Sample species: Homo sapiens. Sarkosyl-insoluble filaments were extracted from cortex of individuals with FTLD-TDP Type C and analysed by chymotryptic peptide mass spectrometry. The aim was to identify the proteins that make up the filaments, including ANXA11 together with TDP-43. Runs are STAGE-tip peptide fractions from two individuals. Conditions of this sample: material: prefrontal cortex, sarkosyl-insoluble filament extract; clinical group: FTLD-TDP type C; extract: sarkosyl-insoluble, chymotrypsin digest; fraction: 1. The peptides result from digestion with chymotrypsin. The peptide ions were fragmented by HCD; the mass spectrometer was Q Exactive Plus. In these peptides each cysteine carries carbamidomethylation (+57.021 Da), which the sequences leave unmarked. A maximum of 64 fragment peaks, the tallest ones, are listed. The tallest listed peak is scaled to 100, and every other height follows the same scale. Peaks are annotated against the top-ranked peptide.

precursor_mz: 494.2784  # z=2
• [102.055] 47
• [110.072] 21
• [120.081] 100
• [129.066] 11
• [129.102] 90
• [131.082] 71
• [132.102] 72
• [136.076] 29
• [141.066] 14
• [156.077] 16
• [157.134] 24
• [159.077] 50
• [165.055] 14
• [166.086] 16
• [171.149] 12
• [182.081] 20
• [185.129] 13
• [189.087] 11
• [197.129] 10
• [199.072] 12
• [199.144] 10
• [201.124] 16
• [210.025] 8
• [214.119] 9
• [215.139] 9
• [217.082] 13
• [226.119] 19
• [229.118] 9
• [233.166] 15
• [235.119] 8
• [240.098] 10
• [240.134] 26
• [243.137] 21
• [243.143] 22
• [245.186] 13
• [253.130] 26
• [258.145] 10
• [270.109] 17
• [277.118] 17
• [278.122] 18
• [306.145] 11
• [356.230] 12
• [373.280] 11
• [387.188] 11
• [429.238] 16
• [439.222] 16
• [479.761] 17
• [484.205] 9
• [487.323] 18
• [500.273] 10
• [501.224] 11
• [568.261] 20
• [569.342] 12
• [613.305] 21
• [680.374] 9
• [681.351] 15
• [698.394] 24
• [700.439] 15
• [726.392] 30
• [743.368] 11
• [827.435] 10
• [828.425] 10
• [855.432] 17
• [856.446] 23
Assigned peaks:
- y1, 132.102
- y2, 245.186
- y3, 373.280
- y4, 487.323
- y6, 700.439
- b2, 159.077
- b5, 501.224
- b7, 743.368
- b8, 856.446
- b2-H2O, 141.066
- b3-H2O, 270.109
- b5-NH3, 484.205
- a2, 131.082
- NKL internal, 356.230
- immonium E, 102.055
Candidate: ASENVNKLL
Posterior probability: 0.99
Other possibilities: -
Calculated mass: 986.5397 Da | Mass error: +2.6 ppm | Bonds covered: 6 of 8 | Order not shown by the fragments: A1-S2, N4-V5